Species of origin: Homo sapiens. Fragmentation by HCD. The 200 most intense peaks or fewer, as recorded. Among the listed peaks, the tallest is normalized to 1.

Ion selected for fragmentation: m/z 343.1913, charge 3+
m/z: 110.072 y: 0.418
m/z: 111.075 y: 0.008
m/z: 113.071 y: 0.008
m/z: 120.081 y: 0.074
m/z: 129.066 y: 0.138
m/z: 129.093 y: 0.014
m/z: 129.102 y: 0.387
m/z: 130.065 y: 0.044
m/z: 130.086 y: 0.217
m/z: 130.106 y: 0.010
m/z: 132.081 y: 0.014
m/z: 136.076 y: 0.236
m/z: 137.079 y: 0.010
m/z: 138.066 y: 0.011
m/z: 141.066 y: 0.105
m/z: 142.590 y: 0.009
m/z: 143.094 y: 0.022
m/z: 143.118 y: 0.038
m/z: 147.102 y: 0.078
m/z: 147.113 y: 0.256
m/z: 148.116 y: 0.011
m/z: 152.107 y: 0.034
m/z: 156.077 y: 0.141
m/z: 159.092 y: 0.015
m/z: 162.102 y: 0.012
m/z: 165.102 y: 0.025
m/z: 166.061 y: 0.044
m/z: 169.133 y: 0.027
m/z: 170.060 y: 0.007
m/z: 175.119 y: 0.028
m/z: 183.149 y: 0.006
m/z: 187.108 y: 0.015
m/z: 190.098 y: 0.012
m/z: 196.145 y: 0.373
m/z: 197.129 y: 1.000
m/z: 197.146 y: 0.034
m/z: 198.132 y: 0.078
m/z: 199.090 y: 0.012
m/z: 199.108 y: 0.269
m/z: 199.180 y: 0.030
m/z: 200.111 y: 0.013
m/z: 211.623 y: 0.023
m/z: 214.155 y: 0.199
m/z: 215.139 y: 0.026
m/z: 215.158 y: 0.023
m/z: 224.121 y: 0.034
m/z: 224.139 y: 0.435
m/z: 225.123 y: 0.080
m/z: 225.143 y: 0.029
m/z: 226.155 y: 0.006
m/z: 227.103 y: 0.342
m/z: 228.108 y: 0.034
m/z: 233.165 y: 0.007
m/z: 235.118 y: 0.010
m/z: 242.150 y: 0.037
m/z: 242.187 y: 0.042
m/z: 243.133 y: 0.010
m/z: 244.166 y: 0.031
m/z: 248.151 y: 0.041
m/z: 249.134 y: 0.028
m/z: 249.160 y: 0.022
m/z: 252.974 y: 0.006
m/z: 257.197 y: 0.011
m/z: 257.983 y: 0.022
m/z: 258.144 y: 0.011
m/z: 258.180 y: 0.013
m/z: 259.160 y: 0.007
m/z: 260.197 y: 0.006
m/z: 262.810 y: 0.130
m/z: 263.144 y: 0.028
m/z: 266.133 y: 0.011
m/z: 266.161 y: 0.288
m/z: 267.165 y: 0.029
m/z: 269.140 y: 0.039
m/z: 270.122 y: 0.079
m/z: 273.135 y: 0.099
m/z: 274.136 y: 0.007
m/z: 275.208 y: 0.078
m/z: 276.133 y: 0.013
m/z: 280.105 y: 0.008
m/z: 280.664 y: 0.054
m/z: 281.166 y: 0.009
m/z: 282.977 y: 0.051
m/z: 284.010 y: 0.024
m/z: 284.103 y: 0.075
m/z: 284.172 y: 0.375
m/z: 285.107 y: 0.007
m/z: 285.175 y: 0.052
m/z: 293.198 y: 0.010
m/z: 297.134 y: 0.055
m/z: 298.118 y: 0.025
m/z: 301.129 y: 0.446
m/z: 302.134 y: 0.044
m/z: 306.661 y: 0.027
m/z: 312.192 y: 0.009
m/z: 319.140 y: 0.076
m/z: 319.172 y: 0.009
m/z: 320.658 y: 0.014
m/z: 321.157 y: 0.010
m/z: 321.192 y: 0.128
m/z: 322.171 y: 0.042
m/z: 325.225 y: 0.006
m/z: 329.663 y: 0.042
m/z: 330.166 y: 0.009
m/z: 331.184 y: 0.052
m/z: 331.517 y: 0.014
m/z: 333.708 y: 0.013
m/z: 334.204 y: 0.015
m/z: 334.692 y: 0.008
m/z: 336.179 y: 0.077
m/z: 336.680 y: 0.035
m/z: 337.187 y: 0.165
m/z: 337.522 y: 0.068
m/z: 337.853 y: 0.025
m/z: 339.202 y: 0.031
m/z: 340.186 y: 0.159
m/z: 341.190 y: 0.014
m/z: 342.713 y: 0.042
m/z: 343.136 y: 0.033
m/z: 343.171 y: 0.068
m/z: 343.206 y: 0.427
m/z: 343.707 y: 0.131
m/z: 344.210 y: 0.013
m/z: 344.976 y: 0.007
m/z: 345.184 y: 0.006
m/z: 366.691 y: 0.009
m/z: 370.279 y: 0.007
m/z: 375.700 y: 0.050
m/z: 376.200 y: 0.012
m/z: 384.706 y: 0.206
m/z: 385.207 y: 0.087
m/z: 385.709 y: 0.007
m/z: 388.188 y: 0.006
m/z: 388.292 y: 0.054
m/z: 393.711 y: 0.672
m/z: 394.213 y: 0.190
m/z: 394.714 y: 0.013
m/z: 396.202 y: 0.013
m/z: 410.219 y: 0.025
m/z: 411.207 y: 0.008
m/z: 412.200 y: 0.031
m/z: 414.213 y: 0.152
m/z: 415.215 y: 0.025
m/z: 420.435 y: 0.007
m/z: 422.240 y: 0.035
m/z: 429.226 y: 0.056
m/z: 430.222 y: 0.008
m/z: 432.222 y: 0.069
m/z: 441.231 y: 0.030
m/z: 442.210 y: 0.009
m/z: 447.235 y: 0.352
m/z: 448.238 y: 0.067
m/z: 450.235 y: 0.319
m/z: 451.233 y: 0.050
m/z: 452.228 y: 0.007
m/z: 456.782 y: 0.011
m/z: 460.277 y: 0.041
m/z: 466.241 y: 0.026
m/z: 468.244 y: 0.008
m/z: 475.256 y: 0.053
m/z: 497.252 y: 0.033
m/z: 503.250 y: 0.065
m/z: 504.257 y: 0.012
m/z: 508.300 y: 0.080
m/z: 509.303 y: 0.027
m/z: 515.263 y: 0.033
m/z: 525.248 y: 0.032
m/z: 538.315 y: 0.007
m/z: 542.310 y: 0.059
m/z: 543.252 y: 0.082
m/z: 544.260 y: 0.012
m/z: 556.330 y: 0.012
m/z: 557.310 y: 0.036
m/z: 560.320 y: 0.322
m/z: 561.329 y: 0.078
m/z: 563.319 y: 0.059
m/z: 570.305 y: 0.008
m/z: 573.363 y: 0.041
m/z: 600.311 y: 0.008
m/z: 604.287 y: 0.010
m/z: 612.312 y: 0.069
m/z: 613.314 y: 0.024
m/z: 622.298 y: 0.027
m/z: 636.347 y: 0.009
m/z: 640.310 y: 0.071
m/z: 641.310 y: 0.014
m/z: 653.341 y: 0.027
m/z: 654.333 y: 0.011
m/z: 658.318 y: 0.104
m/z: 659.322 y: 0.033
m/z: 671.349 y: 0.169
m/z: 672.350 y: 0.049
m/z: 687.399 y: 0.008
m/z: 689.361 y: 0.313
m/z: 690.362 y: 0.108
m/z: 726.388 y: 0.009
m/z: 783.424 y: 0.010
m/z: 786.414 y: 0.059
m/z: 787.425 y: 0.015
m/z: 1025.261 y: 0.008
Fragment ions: immonium H at 110.072 | immonium H isotope at 111.075 | y1-H2O at 129.102 | y1-NH3 at 130.086 | y1-H2O isotope at 130.106 | immonium Y at 136.076 | immonium Y isotope at 137.079 | y2++ at 142.590 | y1 at 147.113 | y1 isotope at 148.116 | int(PE-CO) at 199.108 | int(PE-CO) isotope at 200.111 | a2 at 214.155 | int(EL-CO) at 215.139 | a2 isotope at 215.158 | y3++ at 224.121 | b2-H2O at 224.139 | b2-NH3 at 225.123 | b2-H2O isotope at 225.143 | int(PE) at 227.103 | int(PE) isotope at 228.108 | b2 at 242.150 | int(EL) at 243.133 | y6+++ at 262.810 | y6+++ isotope at 263.144 | y2-H2O at 266.161 | y2-H2O isotope at 267.165 | int(YH-CO) at 273.135 | int(YH-CO) isotope at 274.136 | y4++ at 280.664 | y4++ isotope at 281.166 | y2 at 284.172 | y2 isotope at 285.175 | int(YH) at 301.129 | int(YH) isotope at 302.134 | b3-H2O at 321.192 | y5-H2O++ at 336.179 | y5-H2O++ isotope at 336.680 | parent-H2O+++ at 337.187 | parent-H2O+++ isotope at 337.522 | parent-H2O+++ 2nd isotope at 337.853 | b3 at 339.202 | int(LPE) at 340.186 | int(LPE) isotope at 341.190 | y5++ at 345.184 | y6-H2O++ at 384.706 | y6-H2O++ isotope at 385.207 | y6-H2O++ 2nd isotope at 385.709 | y6++ at 393.711 | y6++ isotope at 394.213 | y6++ 2nd isotope at 394.714 | int(LYH) at 414.213 | int(LYH) isotope at 415.215 | y3-H2O at 429.226 | b7-H2O++ at 432.222 | b7++ at 441.231 | y3 at 447.235 | y3 isotope at 448.238 | b4-H2O at 450.235 | b4 at 468.244 | int(PELY) at 503.250 | int(PELY) isotope at 504.257 | y4-H2O at 542.310 | int(ELYH) at 543.252 | int(ELYH) isotope at 544.260 | y4 at 560.320 | b5-H2O at 563.319 | int(PELYH) at 640.310 | int(PELYH) isotope at 641.310 | y5-H2O at 671.349 | y5-H2O isotope at 672.350 | y5 at 689.361 | y5 isotope at 690.362 | b6-H2O at 726.388 | y6 at 786.414
Peptide call: QLPELYHK, secure
Elemental formula: C48H74N12O13; Calculated monoisotopic mass: 1026.5498 Da; Share of listed intensity explained: 62%; Measured neutral mass: 1026.552 Da